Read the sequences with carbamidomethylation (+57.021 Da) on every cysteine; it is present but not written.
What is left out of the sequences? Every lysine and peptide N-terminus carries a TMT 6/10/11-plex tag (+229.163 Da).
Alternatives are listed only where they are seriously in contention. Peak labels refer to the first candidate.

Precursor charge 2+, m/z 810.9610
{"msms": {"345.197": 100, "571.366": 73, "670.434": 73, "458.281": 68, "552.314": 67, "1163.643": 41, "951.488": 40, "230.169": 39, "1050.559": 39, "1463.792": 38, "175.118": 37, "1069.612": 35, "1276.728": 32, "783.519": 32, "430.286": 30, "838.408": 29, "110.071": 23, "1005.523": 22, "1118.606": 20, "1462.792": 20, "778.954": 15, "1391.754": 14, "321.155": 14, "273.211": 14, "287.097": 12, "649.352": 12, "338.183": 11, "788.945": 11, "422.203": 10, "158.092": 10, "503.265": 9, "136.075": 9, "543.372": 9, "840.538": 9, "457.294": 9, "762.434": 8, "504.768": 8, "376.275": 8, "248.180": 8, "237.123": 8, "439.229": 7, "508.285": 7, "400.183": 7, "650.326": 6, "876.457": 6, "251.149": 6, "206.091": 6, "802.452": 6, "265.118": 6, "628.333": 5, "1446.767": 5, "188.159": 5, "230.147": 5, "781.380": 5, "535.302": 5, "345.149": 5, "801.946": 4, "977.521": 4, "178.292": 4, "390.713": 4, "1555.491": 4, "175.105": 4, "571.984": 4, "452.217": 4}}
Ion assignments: y1 at 175.118; y2 at 338.183; y3 at 439.229; y4 at 552.314; y6 at 781.380; y7 at 838.408; y8 at 951.488; y9 at 1050.559; y10 at 1163.643; y11 at 1276.728; b1 at 345.197; b2 at 458.281; b3 at 571.366; b4 at 670.434; b5 at 783.519; b6 at 840.538; b8 at 1069.612; y1-NH3 at 158.092; y2-NH3 at 321.155; y3-NH3 at 422.203; a2 at 430.286; a3 at 543.372; prec-NH3++ at 802.452; internal TY-CO at 237.123; internal TY at 265.118; internal GND at 287.097; internal IGND at 400.183; imm. Y at 136.075; cleaved tag at 230.169
Leading candidate: DIIVIGNDITYR (confidence 0.99)
Chemical formula: C70[13C]4H122N17[15N]O22 | Calculated monoisotopic mass: 1619.9086 Da | Share of listed intensity explained: 72% | Bonds covered: 10 of 11 | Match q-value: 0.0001 | Measured neutral mass: 1619.907 Da | Stretches of unproven order: N7-D8

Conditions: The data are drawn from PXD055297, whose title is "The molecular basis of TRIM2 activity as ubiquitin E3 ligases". The study covers Homo sapiens and Mus musculus. Sample details: method: TMT isobaric labelling, high pH reversed-phase fractionation, nanoLC-MS/MS DDA; fraction: fraction 11. The peptides come from proteins digested with trypsin. Fragmentation type: HCD.